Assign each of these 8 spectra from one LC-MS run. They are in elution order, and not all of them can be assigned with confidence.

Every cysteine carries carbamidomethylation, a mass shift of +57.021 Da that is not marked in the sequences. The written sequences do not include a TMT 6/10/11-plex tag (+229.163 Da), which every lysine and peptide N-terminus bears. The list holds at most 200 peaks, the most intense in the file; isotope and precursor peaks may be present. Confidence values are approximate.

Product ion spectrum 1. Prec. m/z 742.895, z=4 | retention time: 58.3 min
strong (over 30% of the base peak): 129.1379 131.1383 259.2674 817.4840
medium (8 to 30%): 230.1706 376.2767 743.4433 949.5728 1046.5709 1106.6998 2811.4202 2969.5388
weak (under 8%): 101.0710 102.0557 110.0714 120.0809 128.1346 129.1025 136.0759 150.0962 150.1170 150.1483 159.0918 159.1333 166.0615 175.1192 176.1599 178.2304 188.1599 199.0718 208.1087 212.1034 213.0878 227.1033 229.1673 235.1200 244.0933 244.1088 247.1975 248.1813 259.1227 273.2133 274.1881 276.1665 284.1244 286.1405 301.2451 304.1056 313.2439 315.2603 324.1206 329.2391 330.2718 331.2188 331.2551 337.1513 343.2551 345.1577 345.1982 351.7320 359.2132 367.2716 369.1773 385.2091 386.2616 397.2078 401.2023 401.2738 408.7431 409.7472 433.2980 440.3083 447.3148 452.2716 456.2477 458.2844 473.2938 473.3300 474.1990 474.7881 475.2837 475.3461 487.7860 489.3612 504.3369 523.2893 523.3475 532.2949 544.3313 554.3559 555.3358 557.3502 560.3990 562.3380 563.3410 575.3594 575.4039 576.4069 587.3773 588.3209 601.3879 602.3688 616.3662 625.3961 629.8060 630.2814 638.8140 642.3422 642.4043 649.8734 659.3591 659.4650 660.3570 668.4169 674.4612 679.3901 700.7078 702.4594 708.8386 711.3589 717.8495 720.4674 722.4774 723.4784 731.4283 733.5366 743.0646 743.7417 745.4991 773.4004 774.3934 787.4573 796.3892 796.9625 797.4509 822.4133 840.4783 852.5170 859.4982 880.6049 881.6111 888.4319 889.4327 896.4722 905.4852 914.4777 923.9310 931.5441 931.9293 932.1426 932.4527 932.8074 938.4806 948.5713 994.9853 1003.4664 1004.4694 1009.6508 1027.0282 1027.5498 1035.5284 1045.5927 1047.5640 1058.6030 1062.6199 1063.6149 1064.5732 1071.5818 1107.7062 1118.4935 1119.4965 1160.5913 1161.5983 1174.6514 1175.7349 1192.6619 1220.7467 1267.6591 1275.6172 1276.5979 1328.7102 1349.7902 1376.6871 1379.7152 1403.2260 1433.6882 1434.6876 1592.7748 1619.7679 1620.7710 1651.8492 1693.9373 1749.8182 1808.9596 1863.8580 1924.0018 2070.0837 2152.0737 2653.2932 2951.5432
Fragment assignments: 376.2767 y1, 733.5366 y2, 367.2716 y2^2, 880.6049 y3, 1009.6508 y4, 1106.6998 y5, 1220.7467 y6, 1349.7902 y7, 1693.9373 y10, 1808.9596 y11, 2152.0737 y15, 345.1982 b1, 702.4594 b2, 351.7320 b2^2, 817.4840 b3, 1160.5913 b7, 1275.6172 b8, 1376.6871 b9, 1433.6882 b10, 1619.7679 b11, 931.9293 b13^2, 602.3688 y6-NH3^2, 896.4722 y11-NH3^2, 629.8060 b8-NH3^2, 708.8386 b10-NH3^2, 674.4612 a2, 345.1577 int TGW, 474.1990 int TGWE, 731.4283 int PEFK, 102.0557 E immonium, 120.0809 F immonium, 159.0918 W immonium, 230.1706 cleaved tag, 128.1346 tag reporter, 129.1379 tag reporter, 131.1383 tag reporter, 881.6111 y3+i, 1107.7062 y5+i, 1161.5983 b7+i, 1434.6876 b10+i, 1620.7710 b11+i
Putative peptide: DKN[Deamidated]GGN[Deamidated]NDTGWENPEFKK
Confidence in the match: 75%
Could also be: DKN[Deamidated]GGNN[Deamidated]DTGWENPEFKK [25%]
Too few site-determining ions to place the modification firmly.
From protein: Oligopeptide-binding protein OppA (oppA, P24141)

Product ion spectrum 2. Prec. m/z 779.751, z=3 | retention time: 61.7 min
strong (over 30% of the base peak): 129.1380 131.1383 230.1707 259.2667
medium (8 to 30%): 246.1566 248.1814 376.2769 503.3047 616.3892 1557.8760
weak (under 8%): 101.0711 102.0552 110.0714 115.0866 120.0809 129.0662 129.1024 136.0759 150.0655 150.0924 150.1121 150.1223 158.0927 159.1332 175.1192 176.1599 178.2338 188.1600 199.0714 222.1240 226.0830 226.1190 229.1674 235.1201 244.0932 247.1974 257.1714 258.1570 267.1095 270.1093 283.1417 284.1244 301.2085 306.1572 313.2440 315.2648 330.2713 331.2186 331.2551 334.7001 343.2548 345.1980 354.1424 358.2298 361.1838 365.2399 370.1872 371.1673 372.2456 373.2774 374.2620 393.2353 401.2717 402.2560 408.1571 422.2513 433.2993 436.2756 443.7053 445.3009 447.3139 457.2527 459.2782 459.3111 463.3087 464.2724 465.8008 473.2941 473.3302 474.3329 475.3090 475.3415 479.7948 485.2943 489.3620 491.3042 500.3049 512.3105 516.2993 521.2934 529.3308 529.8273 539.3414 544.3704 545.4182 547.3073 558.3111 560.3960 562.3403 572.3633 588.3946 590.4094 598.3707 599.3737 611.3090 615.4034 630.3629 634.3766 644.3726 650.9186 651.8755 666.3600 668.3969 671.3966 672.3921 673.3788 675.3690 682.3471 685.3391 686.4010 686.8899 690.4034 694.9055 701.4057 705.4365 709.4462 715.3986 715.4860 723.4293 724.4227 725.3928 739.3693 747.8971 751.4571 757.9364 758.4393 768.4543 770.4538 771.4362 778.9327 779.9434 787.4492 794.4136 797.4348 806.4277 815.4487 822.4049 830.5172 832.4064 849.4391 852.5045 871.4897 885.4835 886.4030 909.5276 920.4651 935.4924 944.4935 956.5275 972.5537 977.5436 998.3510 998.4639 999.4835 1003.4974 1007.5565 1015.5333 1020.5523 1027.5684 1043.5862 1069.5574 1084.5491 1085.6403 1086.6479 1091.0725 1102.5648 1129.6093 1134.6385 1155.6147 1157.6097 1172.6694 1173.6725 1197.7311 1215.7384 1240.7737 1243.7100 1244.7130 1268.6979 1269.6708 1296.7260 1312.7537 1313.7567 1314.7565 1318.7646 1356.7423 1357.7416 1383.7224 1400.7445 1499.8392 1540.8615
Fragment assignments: 376.2769 y1, 489.3620 y2, 590.4094 y3, 705.4365 y4, 852.5045 y5, 909.5276 y6, 1134.6385 y8, 301.2085 b1, 372.2456 b2, 500.3049 b3, 686.4010 b5, 815.4487 b6, 944.4935 b7, 1015.5333 b8, 1102.5648 b9, 1020.5523 y7-NH3, 668.3969 b5-H2O, 797.4348 b6-H2O, 1084.5491 b9-H2O, 787.4492 a6, 101.0711 Q immonium, 102.0552 E immonium, 120.0809 F immonium, 230.1707 cleaved tag, 129.1380 tag reporter, 131.1383 tag reporter
Putative peptide: AAQVSEEASTPQGFN[Deamidated]TLK
Confidence in the match: 90%
Could also be: -
Cleavages seen: 15 of 17
From protein: General stress protein 13 (yugI, P80870)
Order taken from the database: V4-S5, P11-Q12

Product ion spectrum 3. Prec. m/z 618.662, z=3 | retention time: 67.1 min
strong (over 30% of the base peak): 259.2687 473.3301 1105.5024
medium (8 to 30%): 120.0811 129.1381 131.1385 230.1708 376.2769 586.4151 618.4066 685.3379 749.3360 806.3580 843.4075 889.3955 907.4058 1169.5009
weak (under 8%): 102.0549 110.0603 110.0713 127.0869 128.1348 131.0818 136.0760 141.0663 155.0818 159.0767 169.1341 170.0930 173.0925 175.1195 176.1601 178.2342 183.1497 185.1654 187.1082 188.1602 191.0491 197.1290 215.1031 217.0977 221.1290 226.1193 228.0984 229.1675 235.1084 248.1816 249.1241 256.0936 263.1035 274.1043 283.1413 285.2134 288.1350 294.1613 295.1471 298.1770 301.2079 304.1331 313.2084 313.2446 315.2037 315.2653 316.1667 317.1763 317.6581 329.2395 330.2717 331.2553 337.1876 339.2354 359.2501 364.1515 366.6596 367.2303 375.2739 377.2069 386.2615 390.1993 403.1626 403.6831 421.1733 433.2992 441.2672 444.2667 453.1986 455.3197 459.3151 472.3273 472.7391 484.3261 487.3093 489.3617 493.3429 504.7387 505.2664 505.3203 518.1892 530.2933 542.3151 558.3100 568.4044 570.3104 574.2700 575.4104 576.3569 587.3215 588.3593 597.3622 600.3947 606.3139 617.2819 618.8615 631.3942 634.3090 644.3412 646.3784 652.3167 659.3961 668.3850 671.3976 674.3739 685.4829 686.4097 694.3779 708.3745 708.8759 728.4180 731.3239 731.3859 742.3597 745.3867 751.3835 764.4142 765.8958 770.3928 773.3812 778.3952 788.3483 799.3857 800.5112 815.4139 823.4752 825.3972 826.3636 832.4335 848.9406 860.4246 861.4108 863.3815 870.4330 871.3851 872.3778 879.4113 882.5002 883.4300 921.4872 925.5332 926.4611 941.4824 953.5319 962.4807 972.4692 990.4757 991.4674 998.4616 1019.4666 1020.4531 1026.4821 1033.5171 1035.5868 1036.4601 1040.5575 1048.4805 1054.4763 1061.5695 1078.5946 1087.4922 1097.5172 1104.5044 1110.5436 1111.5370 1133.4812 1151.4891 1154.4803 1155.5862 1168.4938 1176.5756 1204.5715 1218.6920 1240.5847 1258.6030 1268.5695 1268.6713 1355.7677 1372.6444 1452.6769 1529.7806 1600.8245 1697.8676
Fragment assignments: 376.2769 y1, 473.3301 y2, 586.4151 y3, 685.4829 y4, 800.5112 y5, 377.2069 b1, 505.2664 b2, 634.3090 b3, 749.3360 b4, 806.3580 b5, 907.4058 b6, 1054.4763 b7, 1169.5009 b8, 1268.5695 b9, 359.2501 y1-NH3, 455.3197 y2-H2O, 568.4044 y3-H2O, 441.2672 b2-CH4SO, 570.3104 b3-CH4SO, 685.3379 b4-CH4SO, 731.3239 b4-H2O, 742.3597 b5-CH4SO, 788.3483 b5-H2O, 843.4075 b6-CH4SO, 889.3955 b6-H2O, 990.4757 b7-CH4SO, 1036.4601 b7-H2O, 1105.5024 b8-CH4SO, 1151.4891 b8-H2O, 1204.5715 b9-CH4SO, 606.3139 a3, 879.4113 a6, 1026.4821 a7, 131.0818 int GT-CO, 141.0663 int GT-H2O, 159.0767 int GT, 187.1082 int DV-CO, 215.1031 int DV, 221.1290 int TF-CO, 235.1084 int FD-CO, 249.1241 int TF, 256.0936 int N[Deamidated]GT-H2O, 263.1035 int FD, 274.1043 int N[Deamidated]GT, 364.1515 int TFD, 421.1733 int N[Deamidated]GTF, 102.0549 E immonium, 120.0811 F immonium, 230.1708 cleaved tag, 128.1348 tag reporter, 129.1381 tag reporter, 131.1385 tag reporter
Putative peptide: M[Oxidation]QEN[Deamidated]GTFDVLPK
Confidence in the match: 99%
Could also be: -
Cleavages seen: 11 of 11
From protein: Small ribosomal subunit protein uS2 (rpsB, P21464)
Order taken from the database: none

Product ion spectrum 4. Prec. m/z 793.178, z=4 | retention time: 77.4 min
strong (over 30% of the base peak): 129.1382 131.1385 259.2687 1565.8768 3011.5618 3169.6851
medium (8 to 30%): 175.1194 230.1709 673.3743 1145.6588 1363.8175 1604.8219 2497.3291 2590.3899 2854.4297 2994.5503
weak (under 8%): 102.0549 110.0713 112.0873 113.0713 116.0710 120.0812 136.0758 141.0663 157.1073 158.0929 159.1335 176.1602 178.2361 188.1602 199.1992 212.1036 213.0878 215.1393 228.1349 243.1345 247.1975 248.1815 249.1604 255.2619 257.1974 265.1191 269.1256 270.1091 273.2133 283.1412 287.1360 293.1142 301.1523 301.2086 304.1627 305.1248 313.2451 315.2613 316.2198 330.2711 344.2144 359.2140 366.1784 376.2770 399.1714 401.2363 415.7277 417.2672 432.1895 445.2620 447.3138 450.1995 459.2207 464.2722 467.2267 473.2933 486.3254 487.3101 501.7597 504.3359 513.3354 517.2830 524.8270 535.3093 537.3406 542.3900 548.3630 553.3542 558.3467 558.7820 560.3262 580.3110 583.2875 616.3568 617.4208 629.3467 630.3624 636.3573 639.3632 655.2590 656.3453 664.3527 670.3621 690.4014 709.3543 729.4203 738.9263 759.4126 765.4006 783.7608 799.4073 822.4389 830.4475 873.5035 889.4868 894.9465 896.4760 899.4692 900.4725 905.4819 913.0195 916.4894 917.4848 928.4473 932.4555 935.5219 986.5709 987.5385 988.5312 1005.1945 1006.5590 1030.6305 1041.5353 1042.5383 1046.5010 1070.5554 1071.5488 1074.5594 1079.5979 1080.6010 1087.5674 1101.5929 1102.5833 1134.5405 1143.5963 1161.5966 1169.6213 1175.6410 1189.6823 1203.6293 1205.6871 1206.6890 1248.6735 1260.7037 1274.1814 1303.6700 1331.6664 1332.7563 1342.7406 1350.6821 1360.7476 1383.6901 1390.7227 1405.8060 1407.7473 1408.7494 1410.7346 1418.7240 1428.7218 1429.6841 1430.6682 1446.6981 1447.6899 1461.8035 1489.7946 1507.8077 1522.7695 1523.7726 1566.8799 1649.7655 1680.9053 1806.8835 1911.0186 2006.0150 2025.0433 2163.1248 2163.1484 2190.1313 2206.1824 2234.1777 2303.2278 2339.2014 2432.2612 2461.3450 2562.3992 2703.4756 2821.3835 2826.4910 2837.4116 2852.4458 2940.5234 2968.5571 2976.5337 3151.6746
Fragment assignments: 175.1194 y1, 304.1627 y2, 467.2267 y3, 580.3110 y4, 709.3543 y5, 822.4389 y6, 935.5219 y7, 1006.5590 y8, 1363.8175 y9, 1565.8768 y11, 1680.9053 y12, 905.4819 y13^2, 2025.0433 y15, 2497.3291 y17, 2826.4910 y20, 344.2144 b1, 445.2620 b2, 558.3467 b3, 673.3743 b4, 1030.6305 b5, 1145.6588 b6, 1360.7476 b8, 1489.7946 b9, 1604.8219 b10, 1806.8835 b12, 2461.3450 b16, 2590.3899 b17, 2703.4756 b18, 157.1073 y1-H2O, 158.0929 y1-NH3, 287.1360 y2-NH3, 450.1995 y3-NH3, 896.4760 y13-H2O^2, 656.3453 b4-NH3, 1342.7406 b8-H2O, 894.9465 b12-H2O^2, 316.2198 a1, 417.2672 a2, 1332.7563 a8, 1461.8035 a9, 2562.3992 a17, 3169.6851 precursor, 542.3900 int KAL, 560.3262 int SDK, 102.0549 E immonium, 112.0873 R-NH3 immonium, 136.0758 Y immonium, 230.1709 cleaved tag, 129.1382 tag reporter, 131.1385 tag reporter, 1566.8799 y11+i
Putative peptide: NTLDKDNTEN[Deamidated]SDKALLEIYER
Confidence in the match: 99%
Could also be: -
Cleavages seen: 18 of 20
From protein: DNA-directed RNA polymerase subunit beta (rpoB, P37870)
Order taken from the database: N7-T8, S11-D12

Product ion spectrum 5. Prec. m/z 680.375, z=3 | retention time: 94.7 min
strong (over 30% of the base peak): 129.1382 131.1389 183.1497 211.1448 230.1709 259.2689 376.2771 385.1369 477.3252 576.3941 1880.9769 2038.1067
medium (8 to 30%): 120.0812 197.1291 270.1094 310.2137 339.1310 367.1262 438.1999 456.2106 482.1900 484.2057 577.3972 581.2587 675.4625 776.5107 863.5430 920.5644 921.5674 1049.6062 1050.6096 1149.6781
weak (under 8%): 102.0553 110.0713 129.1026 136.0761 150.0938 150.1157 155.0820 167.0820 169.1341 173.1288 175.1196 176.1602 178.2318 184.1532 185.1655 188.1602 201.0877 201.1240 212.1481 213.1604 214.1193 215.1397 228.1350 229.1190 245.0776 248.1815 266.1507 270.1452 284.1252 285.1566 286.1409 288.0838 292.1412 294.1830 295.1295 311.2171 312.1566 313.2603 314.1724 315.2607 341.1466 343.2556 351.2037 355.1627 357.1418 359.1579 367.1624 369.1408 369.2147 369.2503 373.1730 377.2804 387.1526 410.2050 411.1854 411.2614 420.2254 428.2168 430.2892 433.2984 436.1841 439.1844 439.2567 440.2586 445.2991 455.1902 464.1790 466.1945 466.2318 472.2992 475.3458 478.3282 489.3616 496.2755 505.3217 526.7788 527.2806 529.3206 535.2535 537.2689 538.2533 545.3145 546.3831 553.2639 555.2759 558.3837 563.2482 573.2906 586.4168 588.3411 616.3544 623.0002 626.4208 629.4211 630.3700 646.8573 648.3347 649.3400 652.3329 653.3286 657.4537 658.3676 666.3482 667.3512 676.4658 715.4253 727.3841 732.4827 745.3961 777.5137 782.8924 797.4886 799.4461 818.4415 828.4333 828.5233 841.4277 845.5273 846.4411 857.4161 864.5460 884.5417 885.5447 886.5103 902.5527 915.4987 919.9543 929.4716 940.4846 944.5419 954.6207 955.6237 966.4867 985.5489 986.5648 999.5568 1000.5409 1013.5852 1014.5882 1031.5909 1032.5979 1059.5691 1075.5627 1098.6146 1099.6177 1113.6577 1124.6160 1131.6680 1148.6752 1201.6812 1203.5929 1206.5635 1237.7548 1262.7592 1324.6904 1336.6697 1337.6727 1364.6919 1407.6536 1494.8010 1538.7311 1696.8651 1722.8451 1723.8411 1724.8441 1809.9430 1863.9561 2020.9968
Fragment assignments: no assignments
Putative peptide: not identified

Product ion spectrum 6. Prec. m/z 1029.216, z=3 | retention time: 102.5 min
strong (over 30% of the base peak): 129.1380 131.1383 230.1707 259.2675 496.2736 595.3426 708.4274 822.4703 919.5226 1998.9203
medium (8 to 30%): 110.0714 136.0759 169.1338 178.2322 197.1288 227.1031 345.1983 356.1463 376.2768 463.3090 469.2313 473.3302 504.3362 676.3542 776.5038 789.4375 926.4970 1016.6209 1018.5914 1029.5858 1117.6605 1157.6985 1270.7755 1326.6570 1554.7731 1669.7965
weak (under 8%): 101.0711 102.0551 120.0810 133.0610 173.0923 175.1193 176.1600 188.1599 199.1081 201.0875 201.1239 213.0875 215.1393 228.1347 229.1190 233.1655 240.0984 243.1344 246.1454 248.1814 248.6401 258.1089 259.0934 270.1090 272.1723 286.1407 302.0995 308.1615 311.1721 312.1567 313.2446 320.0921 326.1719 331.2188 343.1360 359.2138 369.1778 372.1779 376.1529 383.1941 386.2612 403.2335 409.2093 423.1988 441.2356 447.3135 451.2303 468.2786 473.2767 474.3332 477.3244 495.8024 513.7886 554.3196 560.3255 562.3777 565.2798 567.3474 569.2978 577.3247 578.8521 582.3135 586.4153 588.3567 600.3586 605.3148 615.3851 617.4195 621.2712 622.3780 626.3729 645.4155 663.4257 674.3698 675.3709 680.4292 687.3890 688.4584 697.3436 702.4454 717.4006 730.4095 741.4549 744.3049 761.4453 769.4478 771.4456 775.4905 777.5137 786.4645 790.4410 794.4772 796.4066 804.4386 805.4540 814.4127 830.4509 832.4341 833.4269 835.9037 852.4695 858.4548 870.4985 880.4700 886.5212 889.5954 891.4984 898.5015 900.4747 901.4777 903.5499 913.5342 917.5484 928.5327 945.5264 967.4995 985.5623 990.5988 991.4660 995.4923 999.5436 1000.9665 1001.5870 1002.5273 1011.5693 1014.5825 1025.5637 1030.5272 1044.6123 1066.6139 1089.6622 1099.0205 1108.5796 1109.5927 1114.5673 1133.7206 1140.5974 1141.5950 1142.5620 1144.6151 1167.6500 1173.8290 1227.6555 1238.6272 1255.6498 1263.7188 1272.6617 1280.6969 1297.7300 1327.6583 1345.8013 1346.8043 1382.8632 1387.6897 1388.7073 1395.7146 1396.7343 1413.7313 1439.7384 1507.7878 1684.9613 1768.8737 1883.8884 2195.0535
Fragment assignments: 133.0610 y1, 246.1454 y2, 913.5342 y5, 1014.5825 y6, 1272.6617 y8, 1387.6897 y9, 359.2138 b1, 496.2736 b2, 248.6401 b2^2, 595.3426 b3, 708.4274 b4, 822.4703 b5, 919.5226 b6, 1018.5914 b7, 1117.6605 b8, 228.1347 y2-H2O, 229.1190 y2-NH3, 1255.6498 y8-NH3, 898.5015 b14-H2O^2, 331.2188 a1, 468.2786 a2, 567.3474 a3, 680.4292 a4, 794.4772 a5, 990.5988 a7, 1089.6622 a8, 308.1615 int VPE-H2O, 311.1721 int NPV, 326.1719 int VPE, 356.1463 int PEE, 372.1779 int EEL, 469.2313 int PEEL, 582.3135 int PEELI, 588.3567 int ETK, 622.3780 int TKY, 697.3436 int PEELID, 717.4006 int EETK, 769.4478 int TKYF, 102.0551 E immonium, 110.0714 H immonium, 120.0810 F immonium, 136.0759 Y immonium, 230.1707 cleaved tag, 129.1380 tag reporter, 131.1383 tag reporter
Putative peptide: EHVINPVVPEELIDEETKYFIN
Confidence in the match: 99%
Could also be: -
Cleavages seen: 14 of 21
From protein: S-adenosylmethionine synthase (metK, P54419)
Order taken from the database: P9-I13, K18-F20

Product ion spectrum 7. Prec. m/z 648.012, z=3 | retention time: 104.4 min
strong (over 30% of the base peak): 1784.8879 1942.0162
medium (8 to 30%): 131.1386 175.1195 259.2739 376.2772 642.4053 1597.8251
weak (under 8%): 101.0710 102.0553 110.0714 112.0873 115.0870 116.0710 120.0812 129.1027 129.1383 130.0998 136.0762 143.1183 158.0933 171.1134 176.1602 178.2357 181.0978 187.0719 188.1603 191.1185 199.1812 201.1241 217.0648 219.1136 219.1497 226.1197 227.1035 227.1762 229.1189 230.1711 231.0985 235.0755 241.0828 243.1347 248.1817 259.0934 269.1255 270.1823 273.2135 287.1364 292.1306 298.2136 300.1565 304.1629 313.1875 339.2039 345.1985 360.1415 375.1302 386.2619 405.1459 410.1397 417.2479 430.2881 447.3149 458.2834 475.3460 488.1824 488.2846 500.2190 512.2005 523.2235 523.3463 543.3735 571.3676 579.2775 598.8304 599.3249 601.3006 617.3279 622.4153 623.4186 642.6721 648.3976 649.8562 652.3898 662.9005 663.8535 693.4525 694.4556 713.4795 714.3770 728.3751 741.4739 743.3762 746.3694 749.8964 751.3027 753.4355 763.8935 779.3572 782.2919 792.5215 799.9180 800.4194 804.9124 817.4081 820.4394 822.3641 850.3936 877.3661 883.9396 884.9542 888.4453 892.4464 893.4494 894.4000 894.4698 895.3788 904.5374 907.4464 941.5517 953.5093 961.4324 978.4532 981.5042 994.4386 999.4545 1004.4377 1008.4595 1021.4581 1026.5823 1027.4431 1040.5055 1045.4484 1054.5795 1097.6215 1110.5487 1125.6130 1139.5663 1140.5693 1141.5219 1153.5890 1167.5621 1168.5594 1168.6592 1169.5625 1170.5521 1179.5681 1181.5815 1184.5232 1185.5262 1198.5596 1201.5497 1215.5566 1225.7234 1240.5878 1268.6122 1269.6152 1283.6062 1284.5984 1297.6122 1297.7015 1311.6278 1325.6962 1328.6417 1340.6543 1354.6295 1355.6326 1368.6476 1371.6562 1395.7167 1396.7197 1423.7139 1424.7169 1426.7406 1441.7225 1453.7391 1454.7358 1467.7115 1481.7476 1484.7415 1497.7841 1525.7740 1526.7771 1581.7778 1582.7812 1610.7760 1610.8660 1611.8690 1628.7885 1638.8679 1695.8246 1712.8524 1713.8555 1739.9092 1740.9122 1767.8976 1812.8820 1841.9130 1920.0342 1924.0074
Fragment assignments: 175.1195 y1, 304.1629 y2, 417.2479 y3, 488.2846 y4, 617.3279 y5, 1201.5497 y10, 1371.6562 y12, 1484.7415 y13, 1597.8251 y14, 345.1985 b1, 458.2834 b2, 571.3676 b3, 642.4053 b4, 741.4739 b5, 904.5374 b6, 1325.6962 b10, 1454.7358 b11, 1525.7740 b12, 1638.8679 b13, 1767.8976 b14, 158.0933 y1-NH3, 287.1364 y2-NH3, 822.3641 y7-NH3, 1021.4581 y9-NH3, 1184.5232 y10-NH3, 1354.6295 y12-NH3, 1467.7115 y13-NH3, 430.2881 a2, 543.3735 a3, 713.4795 a5, 1297.7015 a10, 1426.7406 a11, 1497.7841 a12, 1610.8660 a13, 1739.9092 a14, 1942.0162 precursor, 298.2136 int ILA, 101.0710 Q immonium, 102.0553 E immonium, 112.0873 R-NH3 immonium, 136.0762 Y immonium, 230.1711 cleaved tag, 129.1383 tag reporter, 131.1386 tag reporter, 1185.5262 y10-NH3+i, 1355.6326 y12-NH3+i, 1526.7771 b12+i, 1611.8690 a13+i, 1740.9122 a14+i
Putative peptide: DILAVYQAAEEAIER with a sodium ion in place of a proton (+21.982 Da) (unlocalised)
Confidence in the match: 90%
Could also be: -
From protein: Acetoin:2,6-dichlorophenolindophenol oxidoreductase subunit alpha (acoA, O31404)

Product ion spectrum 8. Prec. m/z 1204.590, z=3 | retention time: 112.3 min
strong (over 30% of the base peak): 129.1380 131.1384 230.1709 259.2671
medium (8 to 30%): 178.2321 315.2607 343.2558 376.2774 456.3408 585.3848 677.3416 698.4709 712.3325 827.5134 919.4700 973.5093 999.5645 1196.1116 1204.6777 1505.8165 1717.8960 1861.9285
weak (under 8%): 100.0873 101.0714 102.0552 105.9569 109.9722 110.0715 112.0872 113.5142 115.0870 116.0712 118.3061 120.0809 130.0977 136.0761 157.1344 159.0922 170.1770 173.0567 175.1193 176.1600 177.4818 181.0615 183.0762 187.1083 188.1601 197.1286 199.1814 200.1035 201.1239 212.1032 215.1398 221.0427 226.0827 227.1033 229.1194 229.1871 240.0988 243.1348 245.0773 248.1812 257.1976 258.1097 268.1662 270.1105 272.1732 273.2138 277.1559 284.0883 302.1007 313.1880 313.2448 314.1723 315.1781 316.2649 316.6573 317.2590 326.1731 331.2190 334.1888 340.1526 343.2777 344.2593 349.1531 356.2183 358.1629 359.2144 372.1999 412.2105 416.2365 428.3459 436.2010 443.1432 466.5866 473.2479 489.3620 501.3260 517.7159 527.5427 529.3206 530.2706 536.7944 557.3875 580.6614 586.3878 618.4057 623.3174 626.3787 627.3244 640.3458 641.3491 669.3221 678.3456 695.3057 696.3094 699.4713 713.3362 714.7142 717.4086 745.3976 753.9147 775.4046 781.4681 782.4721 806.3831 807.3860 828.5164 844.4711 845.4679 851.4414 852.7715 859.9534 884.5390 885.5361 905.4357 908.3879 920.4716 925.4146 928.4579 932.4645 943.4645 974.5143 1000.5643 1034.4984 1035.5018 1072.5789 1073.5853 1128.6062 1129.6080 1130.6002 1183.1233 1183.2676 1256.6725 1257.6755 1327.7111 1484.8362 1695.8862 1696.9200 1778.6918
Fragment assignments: 175.1193 y1, 436.2010 y4, 343.2558 b1, 456.3408 b2, 585.3848 b3, 698.4709 b4, 827.5134 b5, 884.5390 b6, 999.5645 b7, 1128.6062 b8, 1256.6725 b9, 1327.7111 b10, 315.1781 y3-CH4SO, 372.1999 y4-CH4SO, 473.2479 y5-CH4SO, 530.2706 y6-CH4SO, 677.3416 y7-CH4SO, 806.3831 y8-CH4SO, 919.4700 y9-CH4SO, 1034.4984 y10-CH4SO, 1861.9285 y14-CH4SO, 315.2607 a1, 428.3459 a2, 557.3875 a3, 284.0883 int EGD-H2O, 302.1007 int EGD, 313.1880 int QAL, 314.1723 int ALE, 340.1526 int LED-H2O, 356.2183 int IEL, 358.1629 int LED, 101.0714 Q immonium, 102.0552 E immonium, 112.0872 R-NH3 immonium, 120.0809 F immonium, 136.0761 Y immonium, 230.1709 cleaved tag, 129.1380 tag reporter, 131.1384 tag reporter, 316.2649 a1+i, 344.2593 b1+i, 586.3878 b3+i, 678.3456 y7-CH4SO+i, 699.4713 b4+i, 807.3860 y8-CH4SO+i, 828.5164 b5+i, 885.5361 b6+i, 920.4716 y9-CH4SO+i, 1000.5643 b7+i, 1035.5018 y10-CH4SO+i, 1129.6080 b8+i, 1257.6755 b9+i
Putative peptide: LIELEGDEQALEDCFYKDLEFGTGGM[Oxidation]R at M+2
Confidence in the match: 90%
Could also be: -
Cleavages seen: 12 of 26
From protein: Phosphoglucomutase (pgcA, P18159)
Order taken from the database: L11-T23, G24-M26

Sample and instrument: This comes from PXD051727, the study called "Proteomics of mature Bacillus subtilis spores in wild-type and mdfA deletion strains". The biological material was derived from Bacillus subtilis PY79. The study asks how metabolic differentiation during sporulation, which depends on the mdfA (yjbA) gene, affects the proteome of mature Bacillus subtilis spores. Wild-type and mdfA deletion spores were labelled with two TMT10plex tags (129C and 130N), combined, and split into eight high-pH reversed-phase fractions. The sample: strain: PY79; material: mature spores; extract: high pH reversed-phase peptide fraction; fraction: 3. Proteolysis was carried out with trypsin. Instrument used: Orbitrap Fusion.